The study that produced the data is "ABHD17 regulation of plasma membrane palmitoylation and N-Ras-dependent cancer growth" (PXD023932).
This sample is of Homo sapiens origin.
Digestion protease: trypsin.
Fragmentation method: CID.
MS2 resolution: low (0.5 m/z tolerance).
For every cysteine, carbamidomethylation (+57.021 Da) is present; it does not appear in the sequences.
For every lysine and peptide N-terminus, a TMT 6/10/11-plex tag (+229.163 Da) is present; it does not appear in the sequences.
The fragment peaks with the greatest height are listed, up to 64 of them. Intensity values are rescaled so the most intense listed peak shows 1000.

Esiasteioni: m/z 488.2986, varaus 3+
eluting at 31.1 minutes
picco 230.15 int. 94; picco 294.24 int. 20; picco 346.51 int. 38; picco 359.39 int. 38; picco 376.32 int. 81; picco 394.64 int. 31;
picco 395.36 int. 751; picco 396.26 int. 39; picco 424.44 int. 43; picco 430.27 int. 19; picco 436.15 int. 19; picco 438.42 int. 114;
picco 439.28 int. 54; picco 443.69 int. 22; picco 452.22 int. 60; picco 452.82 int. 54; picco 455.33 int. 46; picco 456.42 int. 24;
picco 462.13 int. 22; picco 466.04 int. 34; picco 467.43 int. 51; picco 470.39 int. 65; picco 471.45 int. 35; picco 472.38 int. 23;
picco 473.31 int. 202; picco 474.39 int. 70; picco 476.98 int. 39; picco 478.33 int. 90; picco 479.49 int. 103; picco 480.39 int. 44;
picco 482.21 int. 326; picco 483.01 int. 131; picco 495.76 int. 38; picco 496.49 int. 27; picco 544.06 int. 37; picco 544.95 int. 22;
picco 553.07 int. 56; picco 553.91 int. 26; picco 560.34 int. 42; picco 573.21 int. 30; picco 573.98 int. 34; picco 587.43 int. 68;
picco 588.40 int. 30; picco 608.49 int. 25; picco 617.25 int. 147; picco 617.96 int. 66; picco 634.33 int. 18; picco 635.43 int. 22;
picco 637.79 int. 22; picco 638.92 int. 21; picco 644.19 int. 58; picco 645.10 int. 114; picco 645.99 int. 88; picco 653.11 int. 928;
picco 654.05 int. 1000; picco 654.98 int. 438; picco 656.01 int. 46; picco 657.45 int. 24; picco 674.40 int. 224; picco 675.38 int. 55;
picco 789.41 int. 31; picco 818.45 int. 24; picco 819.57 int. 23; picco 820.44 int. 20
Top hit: KSDNSPK
Posterior probability: 98%
Runners-up: none
Matched intensity: 29%
Bond coverage: 4 of 6
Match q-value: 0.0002
Protein: Pleckstrin (PLEK, P08567)
Taxon: Homo sapiens
Fragment annotation: {"y(5)++ or b(3)++": 395.36, "precursor-H2O+++": 482.21, "y(4) or b(2)": 674.40, "y(2)": 473.31, "y(1)": 376.32, "y(2) isotope": 474.39, "b(1)": 587.43, "b(4)++": 452.22, "y(2)-H2O": 455.33, "y(3)": 560.34, "b(5)++": 495.76, "b(1) isotope": 588.40}